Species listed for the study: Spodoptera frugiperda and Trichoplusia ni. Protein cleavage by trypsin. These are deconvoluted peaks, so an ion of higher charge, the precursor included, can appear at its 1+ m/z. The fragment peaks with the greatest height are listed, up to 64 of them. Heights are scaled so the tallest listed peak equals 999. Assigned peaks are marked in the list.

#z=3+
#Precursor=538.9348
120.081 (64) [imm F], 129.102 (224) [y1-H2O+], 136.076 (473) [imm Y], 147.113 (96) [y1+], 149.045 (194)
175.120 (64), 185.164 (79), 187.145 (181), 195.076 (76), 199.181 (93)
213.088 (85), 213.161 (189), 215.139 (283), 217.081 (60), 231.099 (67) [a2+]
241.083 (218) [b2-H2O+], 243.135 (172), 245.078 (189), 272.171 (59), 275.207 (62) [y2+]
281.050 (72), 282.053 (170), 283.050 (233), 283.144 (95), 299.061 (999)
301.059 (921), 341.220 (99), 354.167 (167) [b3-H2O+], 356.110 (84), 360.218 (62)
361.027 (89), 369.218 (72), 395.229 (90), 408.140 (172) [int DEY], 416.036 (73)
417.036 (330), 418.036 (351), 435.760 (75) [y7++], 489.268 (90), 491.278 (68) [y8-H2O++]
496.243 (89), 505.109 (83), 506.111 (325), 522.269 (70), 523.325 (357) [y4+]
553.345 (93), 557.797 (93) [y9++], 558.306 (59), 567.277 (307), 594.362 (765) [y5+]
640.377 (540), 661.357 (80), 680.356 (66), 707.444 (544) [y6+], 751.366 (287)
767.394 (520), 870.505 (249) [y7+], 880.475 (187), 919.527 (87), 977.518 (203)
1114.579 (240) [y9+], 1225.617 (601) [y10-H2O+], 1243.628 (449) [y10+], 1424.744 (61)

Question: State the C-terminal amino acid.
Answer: K, that is, lysine.

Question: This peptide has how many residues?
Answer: It has 13 residues.

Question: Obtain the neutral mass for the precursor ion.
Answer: With 1.00728 as the proton mass, (m/z − 1.00728) × 3 = 1613.783 Da.

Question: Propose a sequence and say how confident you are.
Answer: EELEDEYLATFKK
Probability correct: 0.99

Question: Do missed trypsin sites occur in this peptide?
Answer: 1; cleavage was missed after K12.